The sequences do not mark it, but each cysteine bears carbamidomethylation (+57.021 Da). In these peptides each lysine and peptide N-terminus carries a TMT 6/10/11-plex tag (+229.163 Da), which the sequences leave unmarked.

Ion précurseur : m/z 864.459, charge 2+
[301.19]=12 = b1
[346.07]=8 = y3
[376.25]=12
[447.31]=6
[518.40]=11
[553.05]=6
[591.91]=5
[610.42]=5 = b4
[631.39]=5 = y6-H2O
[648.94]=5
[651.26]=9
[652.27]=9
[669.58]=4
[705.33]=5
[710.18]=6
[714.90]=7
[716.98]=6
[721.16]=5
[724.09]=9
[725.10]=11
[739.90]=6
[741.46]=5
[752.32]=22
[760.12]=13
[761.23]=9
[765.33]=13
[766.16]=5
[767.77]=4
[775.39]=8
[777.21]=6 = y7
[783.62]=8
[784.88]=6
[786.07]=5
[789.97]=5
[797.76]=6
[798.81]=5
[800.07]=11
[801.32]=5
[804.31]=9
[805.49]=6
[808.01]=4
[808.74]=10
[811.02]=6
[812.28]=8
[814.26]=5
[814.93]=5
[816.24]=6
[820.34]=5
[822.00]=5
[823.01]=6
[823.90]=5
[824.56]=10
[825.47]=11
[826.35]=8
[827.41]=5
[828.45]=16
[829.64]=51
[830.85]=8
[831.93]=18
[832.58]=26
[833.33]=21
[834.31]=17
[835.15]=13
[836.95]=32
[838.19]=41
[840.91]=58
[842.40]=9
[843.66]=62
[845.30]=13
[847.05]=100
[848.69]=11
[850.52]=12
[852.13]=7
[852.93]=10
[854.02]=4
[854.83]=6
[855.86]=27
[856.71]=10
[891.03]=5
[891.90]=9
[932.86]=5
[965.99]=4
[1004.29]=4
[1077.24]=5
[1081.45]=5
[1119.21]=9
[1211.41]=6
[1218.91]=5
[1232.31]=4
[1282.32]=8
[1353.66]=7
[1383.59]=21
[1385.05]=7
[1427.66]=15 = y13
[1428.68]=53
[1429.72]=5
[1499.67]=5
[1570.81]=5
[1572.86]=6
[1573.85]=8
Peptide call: APVLNLNQGMDNGR (0.90)
Mods: only the fixed ones | Elemental formula: C69[13C]4H123N22[15N]O23S | Matched intensity: 4% | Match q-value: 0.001 | Protein match: Starch-binding domain-containing protein 1 (STBD1, O95210) | Species: Homo sapiens | Neutral mass: 1726.903 Da

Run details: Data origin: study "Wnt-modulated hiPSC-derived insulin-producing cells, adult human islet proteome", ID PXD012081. Species: Homo sapiens. Conditions of this sample: run type: fraction series; material: hiPSC-derived pancreatic endocrine cells and adult pancreatic islets (mixed in TMT pool); extract: basic pH reversed-phase peptide fraction. The proteins were cleaved with trypsin. Mass spectrometer Orbitrap Fusion, fragmentation CID. Expect fragment mass errors of up to 0.5 m/z.